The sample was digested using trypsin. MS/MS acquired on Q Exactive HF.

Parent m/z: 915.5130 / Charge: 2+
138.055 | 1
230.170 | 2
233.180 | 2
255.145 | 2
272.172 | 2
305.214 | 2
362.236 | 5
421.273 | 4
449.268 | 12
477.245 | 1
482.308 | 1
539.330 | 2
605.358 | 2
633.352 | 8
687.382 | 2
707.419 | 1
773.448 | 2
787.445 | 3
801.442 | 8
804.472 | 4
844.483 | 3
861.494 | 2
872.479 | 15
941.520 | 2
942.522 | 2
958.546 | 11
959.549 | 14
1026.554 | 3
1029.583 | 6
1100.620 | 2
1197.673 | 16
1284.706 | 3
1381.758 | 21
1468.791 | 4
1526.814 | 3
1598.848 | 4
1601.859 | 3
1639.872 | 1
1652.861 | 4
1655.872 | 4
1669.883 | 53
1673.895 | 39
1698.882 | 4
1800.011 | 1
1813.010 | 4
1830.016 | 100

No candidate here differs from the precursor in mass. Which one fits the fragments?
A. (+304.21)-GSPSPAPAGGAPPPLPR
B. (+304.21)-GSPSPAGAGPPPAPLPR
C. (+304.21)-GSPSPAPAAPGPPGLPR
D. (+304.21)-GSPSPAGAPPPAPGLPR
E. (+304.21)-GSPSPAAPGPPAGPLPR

E ((+304.21)-GSPSPAAPGPPAGPLPR).

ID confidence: almost certain, 99%
Annotated peaks: 255.145 -> y2-17, 272.172 -> y2, 305.214 -> cleaved tag, 362.236 -> b1, 421.273 -> a2, 449.268 -> b2, 477.245 -> internal PGPPAG, 482.308 -> y4, 539.330 -> y5, 605.358 -> a4, 633.352 -> b4, 707.419 -> y7, 773.448 -> a6, 787.445 -> y8-17, 801.442 -> b6, 804.472 -> y8, 844.483 -> a7, 861.494 -> y9, 872.479 -> b7, 941.520 -> y10-17, 958.546 -> y10, 1026.554 -> b9, 1029.583 -> y11, 1100.620 -> y12, 1197.673 -> y13, 1284.706 -> y14, 1381.758 -> y15, 1468.791 -> y16, 1830.016 -> parent